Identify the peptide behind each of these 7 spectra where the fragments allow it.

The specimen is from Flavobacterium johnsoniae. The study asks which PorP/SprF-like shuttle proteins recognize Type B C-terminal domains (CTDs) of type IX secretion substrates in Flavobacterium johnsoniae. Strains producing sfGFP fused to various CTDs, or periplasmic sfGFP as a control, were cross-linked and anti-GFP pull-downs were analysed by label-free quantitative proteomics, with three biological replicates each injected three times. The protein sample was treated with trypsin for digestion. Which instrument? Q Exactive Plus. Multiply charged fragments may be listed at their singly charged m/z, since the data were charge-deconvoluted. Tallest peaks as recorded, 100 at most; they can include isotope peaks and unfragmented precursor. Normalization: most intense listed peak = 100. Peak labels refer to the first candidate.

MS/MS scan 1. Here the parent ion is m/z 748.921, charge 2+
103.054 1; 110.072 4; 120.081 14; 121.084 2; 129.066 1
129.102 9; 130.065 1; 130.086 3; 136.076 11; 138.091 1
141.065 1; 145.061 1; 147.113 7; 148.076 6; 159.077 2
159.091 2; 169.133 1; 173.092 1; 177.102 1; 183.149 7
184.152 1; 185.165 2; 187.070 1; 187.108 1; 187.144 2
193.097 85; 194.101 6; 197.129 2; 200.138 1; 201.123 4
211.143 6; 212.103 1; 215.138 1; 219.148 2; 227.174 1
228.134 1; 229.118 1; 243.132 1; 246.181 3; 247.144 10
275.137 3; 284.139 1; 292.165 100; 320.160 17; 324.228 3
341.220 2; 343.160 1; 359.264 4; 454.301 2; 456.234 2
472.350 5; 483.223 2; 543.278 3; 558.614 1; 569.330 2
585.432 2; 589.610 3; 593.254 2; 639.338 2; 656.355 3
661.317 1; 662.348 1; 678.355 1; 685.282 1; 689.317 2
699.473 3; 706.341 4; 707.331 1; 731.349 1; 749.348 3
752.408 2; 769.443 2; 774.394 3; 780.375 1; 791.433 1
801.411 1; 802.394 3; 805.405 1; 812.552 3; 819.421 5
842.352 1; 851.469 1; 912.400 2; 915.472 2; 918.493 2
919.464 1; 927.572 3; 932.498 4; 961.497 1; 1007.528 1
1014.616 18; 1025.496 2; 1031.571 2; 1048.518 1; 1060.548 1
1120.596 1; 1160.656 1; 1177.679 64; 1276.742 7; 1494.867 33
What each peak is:
m/z 129.102: y1-18
m/z 130.086: y1-17
m/z 136.076: imm. Y
m/z 147.113: y1
m/z 193.097: a1
m/z 194.101: a1 M+1
m/z 200.138: int LN-28
m/z 201.123: int DL-28
m/z 227.174: int LL
m/z 228.134: int LN
m/z 229.118: int DL
m/z 246.181: y2
m/z 292.165: a2
m/z 320.160: b2
m/z 341.220: int LNL
m/z 343.160: int DLN
m/z 359.264: y3
m/z 454.301: int LNLL
m/z 472.350: y4
m/z 483.223: b3
m/z 585.432: y5
m/z 685.282: b5
m/z 699.473: y6
m/z 812.552: y7
m/z 912.400: b7
m/z 927.572: y8
m/z 1014.616: y9
m/z 1025.496: b8
m/z 1160.656: y10-17
m/z 1177.679: y10
m/z 1276.742: y11
Possible sequences:
1) [Carbamidomethyl]-YVYSDLNLLLVK, probable
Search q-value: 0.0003

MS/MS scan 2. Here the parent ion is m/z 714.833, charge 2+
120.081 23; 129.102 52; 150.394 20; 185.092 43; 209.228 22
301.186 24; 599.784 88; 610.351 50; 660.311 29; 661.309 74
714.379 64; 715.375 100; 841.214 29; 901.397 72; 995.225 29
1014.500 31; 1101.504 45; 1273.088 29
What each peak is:
m/z 129.102: y1-18
m/z 599.784: y11(2+)
m/z 901.397: y8
m/z 1014.500: y9
m/z 1101.504: y10
Possible sequences:
1) ETPSLD[Carbamidomethyl]DAGNQPK, outside chance
2) ETPSLDD[Carbamidomethyl]AGNQPK, outside chance
The site of the modification is ambiguous.

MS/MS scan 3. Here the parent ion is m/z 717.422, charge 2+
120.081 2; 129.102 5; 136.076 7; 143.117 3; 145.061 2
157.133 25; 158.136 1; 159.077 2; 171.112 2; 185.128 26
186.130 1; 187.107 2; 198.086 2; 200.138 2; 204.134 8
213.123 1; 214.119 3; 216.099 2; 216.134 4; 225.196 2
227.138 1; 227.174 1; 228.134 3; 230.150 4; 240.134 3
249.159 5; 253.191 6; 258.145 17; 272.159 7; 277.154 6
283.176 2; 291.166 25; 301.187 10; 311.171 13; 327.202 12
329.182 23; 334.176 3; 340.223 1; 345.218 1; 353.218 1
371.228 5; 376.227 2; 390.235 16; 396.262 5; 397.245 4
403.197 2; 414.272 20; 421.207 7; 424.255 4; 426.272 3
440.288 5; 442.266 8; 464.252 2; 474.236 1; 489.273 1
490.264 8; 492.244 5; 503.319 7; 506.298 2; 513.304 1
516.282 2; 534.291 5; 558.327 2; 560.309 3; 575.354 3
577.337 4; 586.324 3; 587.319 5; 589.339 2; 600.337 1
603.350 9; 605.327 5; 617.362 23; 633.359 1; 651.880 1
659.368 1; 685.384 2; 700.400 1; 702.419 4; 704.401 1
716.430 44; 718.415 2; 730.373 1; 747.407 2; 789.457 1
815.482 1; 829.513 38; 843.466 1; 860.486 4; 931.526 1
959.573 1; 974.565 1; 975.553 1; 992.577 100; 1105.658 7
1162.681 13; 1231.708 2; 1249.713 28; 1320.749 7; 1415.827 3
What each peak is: -
Possible sequences: no peptide assigned

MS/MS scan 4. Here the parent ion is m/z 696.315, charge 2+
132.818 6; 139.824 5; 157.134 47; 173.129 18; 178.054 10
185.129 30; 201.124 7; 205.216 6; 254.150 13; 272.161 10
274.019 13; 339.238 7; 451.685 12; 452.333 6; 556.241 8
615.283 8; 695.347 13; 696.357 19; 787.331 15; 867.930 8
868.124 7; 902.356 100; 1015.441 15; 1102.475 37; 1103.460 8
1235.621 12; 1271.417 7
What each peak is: -
Possible sequences: unknown

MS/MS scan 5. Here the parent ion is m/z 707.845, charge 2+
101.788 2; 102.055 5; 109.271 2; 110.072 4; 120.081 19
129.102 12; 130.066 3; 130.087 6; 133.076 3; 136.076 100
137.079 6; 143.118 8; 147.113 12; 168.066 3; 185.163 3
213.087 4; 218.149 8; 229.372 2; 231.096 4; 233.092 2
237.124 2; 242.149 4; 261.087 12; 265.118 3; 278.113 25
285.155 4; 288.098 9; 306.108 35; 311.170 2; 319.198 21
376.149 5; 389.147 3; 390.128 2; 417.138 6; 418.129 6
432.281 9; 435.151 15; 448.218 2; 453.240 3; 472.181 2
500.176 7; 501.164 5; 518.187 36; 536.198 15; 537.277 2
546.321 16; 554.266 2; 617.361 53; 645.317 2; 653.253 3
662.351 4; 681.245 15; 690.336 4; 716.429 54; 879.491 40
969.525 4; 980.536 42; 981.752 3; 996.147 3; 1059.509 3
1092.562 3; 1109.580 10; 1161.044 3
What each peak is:
m/z 102.055: imm. E
m/z 129.102: y1-18
m/z 130.087: y1-17
m/z 136.076: imm. Y
m/z 137.079: imm. Y M+1
m/z 147.113: y1
m/z 213.087: int ET-18
m/z 218.149: y2
m/z 231.096: int ET
m/z 237.124: int TY-28
m/z 265.118: int TY
m/z 278.113: a2
m/z 285.155: int VAN
m/z 288.098: b2-18
m/z 306.108: b2
m/z 319.198: y3
m/z 417.138: b3-18
m/z 432.281: y4
m/z 435.151: b3
m/z 448.218: int YVAN
m/z 518.187: b4-18
m/z 536.198: b4
m/z 546.321: y5
m/z 617.361: y6
m/z 681.245: b5-18
m/z 716.429: y7
m/z 879.491: y8
m/z 980.536: y9
m/z 1092.562: y10-17
m/z 1109.580: y10
Possible sequences:
1) [Formyl]-NYETYVANITAK, probable
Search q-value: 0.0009 | Protein match: Tetratricopeptide repeat-containing protein (SAMN05444388_1117, A0A1M5T6F1) | Taxon: Flavobacterium johnsoniae

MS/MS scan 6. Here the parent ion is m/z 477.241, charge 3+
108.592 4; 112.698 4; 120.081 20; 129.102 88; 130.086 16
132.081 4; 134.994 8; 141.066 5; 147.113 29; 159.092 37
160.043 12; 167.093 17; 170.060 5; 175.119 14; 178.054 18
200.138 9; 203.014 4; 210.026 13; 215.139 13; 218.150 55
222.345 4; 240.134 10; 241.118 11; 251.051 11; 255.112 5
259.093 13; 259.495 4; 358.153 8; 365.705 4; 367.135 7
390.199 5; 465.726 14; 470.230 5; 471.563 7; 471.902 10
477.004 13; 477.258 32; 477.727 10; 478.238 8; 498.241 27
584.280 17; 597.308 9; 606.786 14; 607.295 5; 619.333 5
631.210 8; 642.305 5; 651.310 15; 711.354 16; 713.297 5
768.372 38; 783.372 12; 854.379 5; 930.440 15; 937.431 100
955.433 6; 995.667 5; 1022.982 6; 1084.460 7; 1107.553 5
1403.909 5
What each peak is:
m/z 120.081: imm. F
m/z 129.102: y1-18
m/z 130.086: y1-17
m/z 147.113: y1
m/z 167.093: y3(2+)
m/z 200.138: y2-18
m/z 218.150: y2
m/z 240.134: b2-18
m/z 241.118: b2-17
m/z 367.135: int H[Carbamidomethyl]GD
m/z 390.199: y4
m/z 465.726: y8(2+)
m/z 471.563: precursor-17(3+)
m/z 471.902: precursor-17(3+) M+1
m/z 584.280: y5
m/z 606.786: b10(2+)
m/z 642.305: b11(2+)
m/z 651.310: y11(2+)
m/z 783.372: y7
m/z 930.440: y8
Possible sequences:
1) KEEIFAQH[Carbamidomethyl]GDAK, uncertain
2) KEEIFAQHGD[Carbamidomethyl]AK, outside chance
The site of the modification is ambiguous.

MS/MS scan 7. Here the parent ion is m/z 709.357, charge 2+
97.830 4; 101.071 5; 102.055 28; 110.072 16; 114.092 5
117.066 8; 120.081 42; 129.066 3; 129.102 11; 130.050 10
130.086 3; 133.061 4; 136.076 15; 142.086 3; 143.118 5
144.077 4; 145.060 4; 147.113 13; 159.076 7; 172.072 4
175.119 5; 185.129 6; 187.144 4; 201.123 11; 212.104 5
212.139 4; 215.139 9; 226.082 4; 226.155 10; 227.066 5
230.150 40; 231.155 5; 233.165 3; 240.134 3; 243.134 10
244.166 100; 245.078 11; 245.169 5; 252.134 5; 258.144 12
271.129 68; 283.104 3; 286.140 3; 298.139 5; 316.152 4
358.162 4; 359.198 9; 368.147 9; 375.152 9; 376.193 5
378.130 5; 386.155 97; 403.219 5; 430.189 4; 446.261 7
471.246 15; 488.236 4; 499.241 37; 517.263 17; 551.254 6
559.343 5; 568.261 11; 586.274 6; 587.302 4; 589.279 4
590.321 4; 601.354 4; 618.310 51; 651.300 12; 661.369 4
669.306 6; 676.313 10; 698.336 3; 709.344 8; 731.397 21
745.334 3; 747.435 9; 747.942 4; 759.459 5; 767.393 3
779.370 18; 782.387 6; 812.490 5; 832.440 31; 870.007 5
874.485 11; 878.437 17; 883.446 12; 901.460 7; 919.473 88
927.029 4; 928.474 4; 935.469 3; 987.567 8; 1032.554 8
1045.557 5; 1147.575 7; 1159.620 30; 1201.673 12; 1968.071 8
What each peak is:
m/z 102.055: imm. E
m/z 114.092: a1
m/z 129.102: y1-18
m/z 130.086: y1-17
m/z 142.086: b1
m/z 147.113: y1
m/z 159.076: int SA
m/z 187.144: int TI-28
m/z 201.123: int LS
m/z 215.139: int TI
m/z 226.155: y2-18
m/z 227.066: int ED-18
m/z 243.134: a2
m/z 244.166: y2
m/z 245.078: int ED
m/z 245.169: y2 M+1
m/z 271.129: b2
m/z 298.139: int DLS-18
m/z 316.152: int DLS
m/z 358.162: a3
m/z 368.147: b3-18
m/z 375.152: int TSAD
m/z 386.155: b3
m/z 403.219: int STIT
m/z 471.246: a4
m/z 499.241: b4
m/z 517.263: y5
m/z 568.261: b5-18
m/z 586.274: b5
m/z 618.310: y6
m/z 669.306: b6-18
m/z 731.397: y7
m/z 782.387: b7-18
m/z 832.440: y8
m/z 883.446: b8-18
m/z 901.460: b8
m/z 919.473: y9
m/z 1032.554: y10
m/z 1147.575: y11
Possible sequences:
1) [Formyl]-LEDLSTITSADPK, probable
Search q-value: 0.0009 | Protein match: Subtilase family protein (SAMN05444388_101751, A0A1M5H8U8) | Taxon: Flavobacterium johnsoniae